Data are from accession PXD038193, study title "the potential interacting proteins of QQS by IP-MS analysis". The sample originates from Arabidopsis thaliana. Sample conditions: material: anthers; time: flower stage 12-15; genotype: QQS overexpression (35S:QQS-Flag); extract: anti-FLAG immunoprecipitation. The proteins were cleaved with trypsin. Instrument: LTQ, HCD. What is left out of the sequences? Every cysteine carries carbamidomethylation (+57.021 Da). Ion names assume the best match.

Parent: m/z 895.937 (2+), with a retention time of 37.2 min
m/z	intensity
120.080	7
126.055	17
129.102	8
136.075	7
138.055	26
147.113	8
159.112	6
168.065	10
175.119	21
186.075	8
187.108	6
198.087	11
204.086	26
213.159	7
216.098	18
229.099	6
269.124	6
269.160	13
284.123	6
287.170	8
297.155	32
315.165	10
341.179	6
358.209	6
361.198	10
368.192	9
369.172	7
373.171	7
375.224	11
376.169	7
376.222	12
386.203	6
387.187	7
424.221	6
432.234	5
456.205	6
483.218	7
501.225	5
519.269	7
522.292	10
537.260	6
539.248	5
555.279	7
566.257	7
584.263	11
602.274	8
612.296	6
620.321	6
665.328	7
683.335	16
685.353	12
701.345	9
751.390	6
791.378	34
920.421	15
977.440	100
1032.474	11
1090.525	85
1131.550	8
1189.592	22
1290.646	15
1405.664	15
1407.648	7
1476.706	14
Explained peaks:
159.112,int(SV-CO)
175.119,y1
187.108,int(SV)
198.087,b3-H2O
213.159,int(VI)
216.098,b3
287.170,a4
297.155,b4-H2O
315.165,b4
358.209,a5
361.198,y2
368.192,b5-H2O
373.171,int(SVAD)
386.203,b5
387.187,int(VADT)
432.234,y3
483.218,b6-H2O
501.225,b6
519.269,y4
584.263,b7-H2O
602.274,b7
683.335,b8-H2O
701.345,b8
791.378,y7
920.421,y8
977.440,y9
1090.525,y10
1189.592,y11
1290.646,y12
1405.664,y13
1476.706,y14
Candidates, best first:
* GASVADTVIGEGNTSAWR 99%
Mods: none | Chemical formula: C75H119N23O28 | Calculated monoisotopic mass: 1789.8595 Da | Intensity explained: 64% | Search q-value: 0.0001 | Measured neutral mass: 1789.859 Da | Order not fixed by the main ion series: G1-S3, G12-T14